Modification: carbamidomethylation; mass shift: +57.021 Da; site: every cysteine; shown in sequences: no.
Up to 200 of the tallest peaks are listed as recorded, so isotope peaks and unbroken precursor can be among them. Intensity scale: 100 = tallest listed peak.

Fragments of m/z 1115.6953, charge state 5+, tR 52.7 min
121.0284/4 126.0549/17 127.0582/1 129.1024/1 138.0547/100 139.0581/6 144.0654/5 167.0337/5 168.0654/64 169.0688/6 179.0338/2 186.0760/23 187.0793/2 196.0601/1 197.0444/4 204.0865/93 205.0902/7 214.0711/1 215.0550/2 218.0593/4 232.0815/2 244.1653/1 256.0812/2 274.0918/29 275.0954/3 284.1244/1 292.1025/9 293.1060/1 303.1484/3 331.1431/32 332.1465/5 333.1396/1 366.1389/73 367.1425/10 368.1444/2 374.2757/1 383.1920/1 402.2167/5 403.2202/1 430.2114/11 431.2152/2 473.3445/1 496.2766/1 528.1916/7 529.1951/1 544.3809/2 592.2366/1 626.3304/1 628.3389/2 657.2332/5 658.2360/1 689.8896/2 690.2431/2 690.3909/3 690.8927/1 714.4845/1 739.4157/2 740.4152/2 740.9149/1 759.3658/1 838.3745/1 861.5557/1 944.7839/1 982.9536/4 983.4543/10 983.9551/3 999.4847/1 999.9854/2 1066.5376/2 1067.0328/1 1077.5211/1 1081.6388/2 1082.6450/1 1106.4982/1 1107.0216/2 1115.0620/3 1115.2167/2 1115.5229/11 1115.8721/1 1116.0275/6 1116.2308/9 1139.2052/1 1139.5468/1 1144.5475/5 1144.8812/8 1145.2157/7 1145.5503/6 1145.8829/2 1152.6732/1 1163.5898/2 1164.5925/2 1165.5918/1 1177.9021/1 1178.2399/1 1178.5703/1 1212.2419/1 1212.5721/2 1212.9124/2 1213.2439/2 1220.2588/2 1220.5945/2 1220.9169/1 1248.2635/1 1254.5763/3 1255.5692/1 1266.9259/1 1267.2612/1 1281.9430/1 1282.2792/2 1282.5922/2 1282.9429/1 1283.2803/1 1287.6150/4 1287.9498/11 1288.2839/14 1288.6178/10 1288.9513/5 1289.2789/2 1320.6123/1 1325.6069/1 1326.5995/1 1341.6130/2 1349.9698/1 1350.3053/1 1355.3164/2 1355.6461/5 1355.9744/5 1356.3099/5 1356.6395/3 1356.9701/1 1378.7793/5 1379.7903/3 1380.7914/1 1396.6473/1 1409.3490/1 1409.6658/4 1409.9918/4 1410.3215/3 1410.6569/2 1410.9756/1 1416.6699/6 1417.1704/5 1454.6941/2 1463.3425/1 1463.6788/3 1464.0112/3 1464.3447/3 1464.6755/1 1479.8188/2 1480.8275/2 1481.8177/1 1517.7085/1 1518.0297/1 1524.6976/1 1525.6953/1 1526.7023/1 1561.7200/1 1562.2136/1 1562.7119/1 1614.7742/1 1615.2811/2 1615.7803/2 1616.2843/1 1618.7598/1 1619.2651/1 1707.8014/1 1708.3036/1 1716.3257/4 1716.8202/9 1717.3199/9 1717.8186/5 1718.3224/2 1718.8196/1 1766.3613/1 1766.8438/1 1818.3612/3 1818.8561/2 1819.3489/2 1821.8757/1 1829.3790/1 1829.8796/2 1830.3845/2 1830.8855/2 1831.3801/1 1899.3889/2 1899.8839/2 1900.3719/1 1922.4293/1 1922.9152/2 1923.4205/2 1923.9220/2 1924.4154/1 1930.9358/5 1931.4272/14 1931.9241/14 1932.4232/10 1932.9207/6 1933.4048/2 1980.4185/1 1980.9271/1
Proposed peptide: not identified
Measured neutral mass: 5573.440 Da

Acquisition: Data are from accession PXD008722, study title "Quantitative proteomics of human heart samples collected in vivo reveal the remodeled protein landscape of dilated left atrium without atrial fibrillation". The sample material stems from Homo sapiens. The sample: material: right atrium biopsy; clinical group: mitral valve regurgitation; fraction: 8. Digestion: trypsin. The fragmentation method was HCD, and the measurements were made on Q Exactive.